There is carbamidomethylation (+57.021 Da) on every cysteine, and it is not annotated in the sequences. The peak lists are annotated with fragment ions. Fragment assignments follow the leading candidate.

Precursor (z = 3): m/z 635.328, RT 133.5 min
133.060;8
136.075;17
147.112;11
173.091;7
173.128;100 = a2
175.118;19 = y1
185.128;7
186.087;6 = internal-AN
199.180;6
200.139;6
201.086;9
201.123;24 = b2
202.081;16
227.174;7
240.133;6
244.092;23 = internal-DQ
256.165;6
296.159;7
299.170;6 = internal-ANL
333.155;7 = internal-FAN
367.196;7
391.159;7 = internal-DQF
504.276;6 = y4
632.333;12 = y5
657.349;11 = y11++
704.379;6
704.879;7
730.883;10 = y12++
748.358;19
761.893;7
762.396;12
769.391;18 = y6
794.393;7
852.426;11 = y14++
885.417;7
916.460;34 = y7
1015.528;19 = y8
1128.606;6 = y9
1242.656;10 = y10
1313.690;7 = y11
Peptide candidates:
* SIDQFANLVFHQTVER (almost certain, 99%)
PTMs: none | Monoisotopic mass: 1902.9588 Da | Share of listed intensity explained: 64% | Bond coverage: 11 of 15 | From protein: U6 snRNA-associated Sm-like protein LSm1 (LSM1, A0A671VUB3) | Location: 34-49 | Measured neutral mass: 1902.962 Da | Order taken from the database: S1-I2, D3-Q4, T13-E15

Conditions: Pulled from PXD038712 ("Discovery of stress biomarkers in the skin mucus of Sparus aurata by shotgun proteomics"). Sample species: Sparus aurata. Digestion enzyme: trypsin. The data come from Q Exactive.